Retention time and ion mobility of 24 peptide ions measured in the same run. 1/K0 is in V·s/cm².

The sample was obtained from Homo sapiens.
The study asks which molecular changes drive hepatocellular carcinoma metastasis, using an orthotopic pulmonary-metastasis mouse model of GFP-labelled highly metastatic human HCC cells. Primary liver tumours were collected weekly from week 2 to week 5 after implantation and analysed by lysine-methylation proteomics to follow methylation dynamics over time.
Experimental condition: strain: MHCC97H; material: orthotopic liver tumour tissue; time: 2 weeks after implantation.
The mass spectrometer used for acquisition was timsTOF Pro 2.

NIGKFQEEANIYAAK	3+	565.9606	35.5	0.828
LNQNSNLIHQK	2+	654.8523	15.1	0.975
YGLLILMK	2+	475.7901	51.4	0.830
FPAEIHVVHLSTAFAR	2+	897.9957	40.0	1.185
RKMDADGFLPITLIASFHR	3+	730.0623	53.7	1.021
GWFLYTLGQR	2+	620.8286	52.0	0.926
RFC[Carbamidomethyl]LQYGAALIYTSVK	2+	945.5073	48.9	1.186
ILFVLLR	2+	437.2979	53.7	0.806
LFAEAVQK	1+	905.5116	20.8	1.321
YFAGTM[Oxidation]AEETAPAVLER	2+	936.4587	40.1	1.129
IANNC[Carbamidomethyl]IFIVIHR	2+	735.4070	40.9	1.018
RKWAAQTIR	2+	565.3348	10.3	0.914
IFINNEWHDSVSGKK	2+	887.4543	27.0	1.132
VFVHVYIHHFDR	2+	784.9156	25.6	1.090
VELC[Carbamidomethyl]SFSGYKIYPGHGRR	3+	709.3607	28.8	0.956
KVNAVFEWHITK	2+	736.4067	32.5	0.998
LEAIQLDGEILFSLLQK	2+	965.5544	58.9	1.186
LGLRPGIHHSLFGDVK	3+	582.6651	28.0	0.902
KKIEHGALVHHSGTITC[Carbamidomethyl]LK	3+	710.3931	10.8	0.991
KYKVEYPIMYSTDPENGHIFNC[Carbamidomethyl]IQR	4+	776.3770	39.5	0.967
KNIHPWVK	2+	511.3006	11.0	0.866
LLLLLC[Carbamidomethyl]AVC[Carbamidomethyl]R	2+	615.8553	54.1	0.921
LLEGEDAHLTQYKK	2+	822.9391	20.5	1.138
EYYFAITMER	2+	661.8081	45.1	0.955